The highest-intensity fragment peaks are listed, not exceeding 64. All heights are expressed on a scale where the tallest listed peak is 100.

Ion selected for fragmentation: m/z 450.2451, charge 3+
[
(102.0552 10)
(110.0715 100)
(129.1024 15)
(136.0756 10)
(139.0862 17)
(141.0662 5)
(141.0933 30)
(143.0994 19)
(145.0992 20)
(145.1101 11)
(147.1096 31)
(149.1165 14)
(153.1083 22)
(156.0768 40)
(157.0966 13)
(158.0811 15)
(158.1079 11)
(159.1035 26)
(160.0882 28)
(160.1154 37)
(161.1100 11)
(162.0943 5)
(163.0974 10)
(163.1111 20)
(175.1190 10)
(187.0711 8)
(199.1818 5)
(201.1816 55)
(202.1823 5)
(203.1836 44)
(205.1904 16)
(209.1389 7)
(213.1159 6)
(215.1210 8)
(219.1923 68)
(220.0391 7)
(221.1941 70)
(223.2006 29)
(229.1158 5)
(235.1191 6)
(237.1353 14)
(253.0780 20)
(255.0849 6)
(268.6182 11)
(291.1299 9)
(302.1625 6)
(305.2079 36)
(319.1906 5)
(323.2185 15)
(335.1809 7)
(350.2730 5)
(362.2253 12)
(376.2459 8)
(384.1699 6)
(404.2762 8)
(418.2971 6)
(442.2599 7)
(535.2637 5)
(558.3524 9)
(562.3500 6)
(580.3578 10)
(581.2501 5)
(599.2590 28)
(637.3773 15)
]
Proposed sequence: HVM(ox)TNLGEK(itraq8)
Match confidence: weak
Neutral mass: 1347.713 Da
Fragment annotation: 580.36 [y2], 637.38 [y3], 319.19 [y3++], 237.14 [b2], 384.17 [b3], 599.26 [b5], 562.35 [y2-H2O], 535.26 [b5-CH4SO], 581.25 [b5-H2O], 291.13 [b5-H2O++], 209.14 [a2], 102.06 [Imm-E], 110.07 [Imm-H]

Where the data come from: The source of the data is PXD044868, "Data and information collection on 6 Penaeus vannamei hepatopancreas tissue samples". Organism of origin: Penaeus vannamei. Sample details: material: hepatopancreas; treatment: white spot syndrome virus infection; time: 12 h post infection. The protease used was trypsin. Instrument for these spectra: Q Exactive HF.